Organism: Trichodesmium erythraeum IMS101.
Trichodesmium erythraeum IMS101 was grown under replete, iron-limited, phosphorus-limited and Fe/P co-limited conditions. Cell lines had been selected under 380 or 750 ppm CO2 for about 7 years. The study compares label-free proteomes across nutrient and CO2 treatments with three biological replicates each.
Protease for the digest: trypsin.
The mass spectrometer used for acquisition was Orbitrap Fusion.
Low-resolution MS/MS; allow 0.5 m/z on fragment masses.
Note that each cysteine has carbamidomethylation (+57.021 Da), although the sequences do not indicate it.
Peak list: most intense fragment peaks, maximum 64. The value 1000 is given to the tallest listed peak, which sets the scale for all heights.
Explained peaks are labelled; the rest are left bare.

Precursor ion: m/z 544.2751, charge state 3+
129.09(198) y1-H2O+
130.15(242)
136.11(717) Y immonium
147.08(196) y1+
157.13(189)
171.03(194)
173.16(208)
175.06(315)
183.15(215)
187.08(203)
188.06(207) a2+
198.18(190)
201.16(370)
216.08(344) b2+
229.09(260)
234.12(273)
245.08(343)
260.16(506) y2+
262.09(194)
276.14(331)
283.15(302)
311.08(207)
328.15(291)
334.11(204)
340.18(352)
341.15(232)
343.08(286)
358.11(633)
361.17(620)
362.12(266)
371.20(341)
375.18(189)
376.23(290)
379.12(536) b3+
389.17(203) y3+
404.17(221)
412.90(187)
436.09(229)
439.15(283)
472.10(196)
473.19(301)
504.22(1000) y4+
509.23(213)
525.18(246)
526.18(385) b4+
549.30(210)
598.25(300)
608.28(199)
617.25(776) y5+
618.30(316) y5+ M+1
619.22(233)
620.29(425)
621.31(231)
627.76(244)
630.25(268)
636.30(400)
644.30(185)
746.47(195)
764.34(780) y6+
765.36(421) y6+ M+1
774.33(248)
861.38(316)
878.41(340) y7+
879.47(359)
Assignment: NTYFQVNFLDELK (very high)
Theoretical neutral mass: 1629.8039 Da
Mass error: -0.2 ppm
Bond coverage: 10 of 12
Precursor neutral mass: 1629.803 Da
Order not fixed by the main ion series: N1-T2, Q5-V6